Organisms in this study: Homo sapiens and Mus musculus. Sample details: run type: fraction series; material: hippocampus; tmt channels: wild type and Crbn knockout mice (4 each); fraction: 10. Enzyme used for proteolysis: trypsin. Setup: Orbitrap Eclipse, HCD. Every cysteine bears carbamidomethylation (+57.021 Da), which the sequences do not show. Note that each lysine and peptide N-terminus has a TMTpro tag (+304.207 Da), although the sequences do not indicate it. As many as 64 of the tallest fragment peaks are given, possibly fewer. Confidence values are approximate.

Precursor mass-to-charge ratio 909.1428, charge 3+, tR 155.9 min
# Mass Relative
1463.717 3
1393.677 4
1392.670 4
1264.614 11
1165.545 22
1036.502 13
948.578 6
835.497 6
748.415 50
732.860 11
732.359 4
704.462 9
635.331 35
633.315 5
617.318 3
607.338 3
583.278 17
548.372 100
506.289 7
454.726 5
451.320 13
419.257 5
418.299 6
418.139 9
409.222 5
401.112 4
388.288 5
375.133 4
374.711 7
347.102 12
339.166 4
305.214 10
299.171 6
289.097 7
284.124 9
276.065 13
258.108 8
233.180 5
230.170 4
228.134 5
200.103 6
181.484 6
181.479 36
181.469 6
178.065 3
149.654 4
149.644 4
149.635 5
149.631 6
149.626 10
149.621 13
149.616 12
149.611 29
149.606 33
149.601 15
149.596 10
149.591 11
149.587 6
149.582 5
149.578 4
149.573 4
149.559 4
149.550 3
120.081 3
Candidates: {"NSEICQEVQAVCDALGVPK": "99%"}
Modified residues: only the fixed ones
Chemical formula: C103[13C]14H195N27[15N]4O38S2
Monoisotopic mass: 2724.4072 Da
Explained intensity: 46%
Cleavages seen: 12 of 18
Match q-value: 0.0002
Protein match: Protein FAM98B (Fam98b, Q80VD1)
Residues: 143-161
Protein's organism: Mus musculus
Precursor neutral mass: 2724.407 Da
Peak annotations: 299.171 (int VQA) | 305.214 (intact tag) | 347.102 (int CDA) | 375.133 (int VCD) | 418.139 (int CQE) | 419.257 (b1) | 451.320 (y1) | 506.289 (b2) | 548.372 (y2) | 607.338 (a3) | 617.318 (b3-H2O) | 635.331 (b3) | 704.462 (y4) | 748.415 (b4) | 1036.502 (b6) | 1165.545 (b7) | 1264.614 (b8) | 1392.670 (b9) | 1393.677 (b9 iso1) | 1463.717 (b10)